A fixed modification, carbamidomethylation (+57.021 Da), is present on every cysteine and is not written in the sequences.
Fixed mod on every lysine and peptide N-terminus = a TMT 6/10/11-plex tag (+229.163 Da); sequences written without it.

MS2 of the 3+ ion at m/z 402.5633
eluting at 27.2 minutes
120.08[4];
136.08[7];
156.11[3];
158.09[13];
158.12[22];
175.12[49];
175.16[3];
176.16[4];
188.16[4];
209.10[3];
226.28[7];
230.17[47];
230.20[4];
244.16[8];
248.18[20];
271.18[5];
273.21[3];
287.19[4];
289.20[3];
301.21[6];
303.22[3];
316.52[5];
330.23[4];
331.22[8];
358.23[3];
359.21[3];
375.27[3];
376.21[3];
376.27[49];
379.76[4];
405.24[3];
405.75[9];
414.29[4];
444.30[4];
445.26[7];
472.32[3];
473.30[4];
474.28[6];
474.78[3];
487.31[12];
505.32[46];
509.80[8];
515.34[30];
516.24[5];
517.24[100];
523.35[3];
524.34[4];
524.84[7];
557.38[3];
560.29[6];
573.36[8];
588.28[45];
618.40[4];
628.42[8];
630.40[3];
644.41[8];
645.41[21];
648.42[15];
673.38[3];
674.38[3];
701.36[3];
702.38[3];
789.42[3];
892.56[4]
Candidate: GDDALEK
How sure: 95%
PTMs: only the fixed ones; Elemental formula: C46[13C]8H90N10[15N]2O18; Precursor mass error: -2.0 ppm; Order not fixed by the main ion series: none
Assignments: intact tag 230.17; y2-H2O 2+ 244.16; b1 287.19; y1 376.27; y2-H2O 487.31; y2 505.32; b3 517.24; a4 560.29; b4 588.28; y3 618.40; b5 701.36

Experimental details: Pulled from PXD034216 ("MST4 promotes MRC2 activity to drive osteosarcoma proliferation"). The biological source of the sample is Homo sapiens. Sample details: strain: SaOS-2; material: osteosarcoma cells; tmt mix: MST4 overexpression and empty vector control, three replicates each. The enzyme used for digestion was trypsin. Instrument used: Orbitrap Fusion. Fragmentation used: HCD.